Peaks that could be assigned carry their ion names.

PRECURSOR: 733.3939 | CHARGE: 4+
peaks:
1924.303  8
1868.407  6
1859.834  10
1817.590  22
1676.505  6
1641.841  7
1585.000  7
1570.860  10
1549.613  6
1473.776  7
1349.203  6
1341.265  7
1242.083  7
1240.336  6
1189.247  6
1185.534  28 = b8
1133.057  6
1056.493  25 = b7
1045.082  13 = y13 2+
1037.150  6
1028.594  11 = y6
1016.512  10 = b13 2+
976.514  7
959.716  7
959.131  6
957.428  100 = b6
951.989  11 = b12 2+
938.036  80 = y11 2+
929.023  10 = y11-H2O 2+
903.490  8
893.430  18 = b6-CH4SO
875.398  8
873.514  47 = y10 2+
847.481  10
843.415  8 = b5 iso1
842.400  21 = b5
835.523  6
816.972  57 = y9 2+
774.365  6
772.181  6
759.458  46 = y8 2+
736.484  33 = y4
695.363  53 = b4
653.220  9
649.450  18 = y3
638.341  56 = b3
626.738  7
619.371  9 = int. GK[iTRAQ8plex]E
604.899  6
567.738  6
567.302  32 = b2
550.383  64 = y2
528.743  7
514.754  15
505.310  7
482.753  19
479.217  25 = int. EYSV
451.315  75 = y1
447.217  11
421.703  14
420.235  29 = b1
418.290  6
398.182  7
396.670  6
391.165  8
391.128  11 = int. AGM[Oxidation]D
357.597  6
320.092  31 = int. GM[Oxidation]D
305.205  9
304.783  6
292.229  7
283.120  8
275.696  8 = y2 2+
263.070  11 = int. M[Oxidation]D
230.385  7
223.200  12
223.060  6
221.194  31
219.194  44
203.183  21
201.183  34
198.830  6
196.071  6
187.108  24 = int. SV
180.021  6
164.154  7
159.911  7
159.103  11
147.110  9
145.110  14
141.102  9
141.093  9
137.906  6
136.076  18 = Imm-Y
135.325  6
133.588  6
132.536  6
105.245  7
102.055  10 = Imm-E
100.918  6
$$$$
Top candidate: [iTRAQ8plex]-DFAGM[Oxidation]DVEIDGK[iTRAQ8plex]EYSVVK[iTRAQ8plex]
Certainty: high, 99%
Modified residues: an iTRAQ 8-plex tag on the N-terminus, oxidation on M5, an iTRAQ 8-plex tag on K12 and an iTRAQ 8-plex tag on K18
Elemental formula: C109[13C]21H208N29[15N]3O41S
Calculated mass: 2929.5511 Da
Measured neutral mass: 2929.546 Da

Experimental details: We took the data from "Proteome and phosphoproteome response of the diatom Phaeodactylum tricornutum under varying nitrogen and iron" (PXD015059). Sample source (organism): Phaeodactylum tricornutum. Sample details: material: cells; fraction: fraction 2. Acquired on LTQ Orbitrap Velos.